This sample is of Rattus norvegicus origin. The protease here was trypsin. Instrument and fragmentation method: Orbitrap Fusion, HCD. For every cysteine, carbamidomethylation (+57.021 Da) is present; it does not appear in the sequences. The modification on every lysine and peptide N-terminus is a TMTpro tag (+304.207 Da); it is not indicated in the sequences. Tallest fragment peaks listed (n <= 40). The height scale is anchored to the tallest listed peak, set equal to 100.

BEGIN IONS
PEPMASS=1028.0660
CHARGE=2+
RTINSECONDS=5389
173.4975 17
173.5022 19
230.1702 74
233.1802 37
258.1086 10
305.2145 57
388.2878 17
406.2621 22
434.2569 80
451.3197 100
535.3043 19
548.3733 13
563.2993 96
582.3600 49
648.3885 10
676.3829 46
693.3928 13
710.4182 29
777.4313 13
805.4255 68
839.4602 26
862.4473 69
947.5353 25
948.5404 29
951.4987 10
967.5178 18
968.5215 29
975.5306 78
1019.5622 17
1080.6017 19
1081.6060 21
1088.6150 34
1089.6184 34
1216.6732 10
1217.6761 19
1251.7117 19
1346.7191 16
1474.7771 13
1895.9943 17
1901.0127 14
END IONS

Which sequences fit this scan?
EELEGLIQEQMK (confidence 99%)

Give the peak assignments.
451.32  y1
563.30  b2
434.26  b1
975.53  b6
862.45  b5
805.43  b4
305.21  intact tag
582.36  y2
676.38  b3
1089.62  b7 iso1
1088.62  b7
948.54  a6 iso1
710.42  y3
839.46  y4
947.54  a6
406.26  a1
1081.61  y6 iso1
1080.60  y6
535.30  a2
967.52  y5
1019.56  precursor-NH3++
693.39  y3-NH3
777.43  a4
648.39  a3
258.11  int(QE)
1216.67  b8

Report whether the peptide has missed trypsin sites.
Missed sites: 0.

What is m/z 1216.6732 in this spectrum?
The signal at m/z 1216.6732 corresponds to b8, namely the first 8 residues (EELEGLIQ), charge 1+.

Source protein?
Beta-adducin (Add2, Q05764), residues 65 to 76.

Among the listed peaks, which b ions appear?
b1, b2, b3, b4, b5, b6, b7 and b8.